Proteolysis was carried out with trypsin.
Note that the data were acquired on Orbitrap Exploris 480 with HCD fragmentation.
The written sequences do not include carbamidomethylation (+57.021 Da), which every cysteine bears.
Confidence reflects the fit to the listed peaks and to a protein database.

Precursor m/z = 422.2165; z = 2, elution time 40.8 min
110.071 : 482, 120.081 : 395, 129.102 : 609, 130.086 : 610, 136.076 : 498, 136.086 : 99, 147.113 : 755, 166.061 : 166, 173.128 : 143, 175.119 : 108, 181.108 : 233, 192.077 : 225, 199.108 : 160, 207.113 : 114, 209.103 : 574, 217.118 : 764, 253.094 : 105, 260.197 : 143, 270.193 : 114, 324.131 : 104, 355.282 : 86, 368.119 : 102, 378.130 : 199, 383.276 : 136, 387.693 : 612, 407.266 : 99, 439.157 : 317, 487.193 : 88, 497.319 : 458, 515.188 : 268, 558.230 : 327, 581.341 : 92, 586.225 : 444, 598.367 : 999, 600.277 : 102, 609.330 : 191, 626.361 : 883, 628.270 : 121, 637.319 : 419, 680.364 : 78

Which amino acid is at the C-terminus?
Lysine (K)

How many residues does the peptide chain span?
7 residues in total.

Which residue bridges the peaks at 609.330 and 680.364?
The spacing of 71.034 matches alanine (A), whose residue mass is 71.037.

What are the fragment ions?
[(129.102, "y1-H2O"), (130.086, "y1-NH3"), (136.076, "immonium Y"), (147.113, "y1"), (207.113, "a2"), (609.330, "y5"), (680.364, "y6")]

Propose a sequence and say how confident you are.
YAGYIEK, probability 90%

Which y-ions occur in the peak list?
y1, y5 and y6.

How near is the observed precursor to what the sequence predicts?
theoretical_mz=422.2160; error=+1.2 ppm.

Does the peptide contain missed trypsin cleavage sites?
Zero missed sites.

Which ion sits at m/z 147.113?
It is y1 at m/z 147.113: the last residue (K), charge 1+.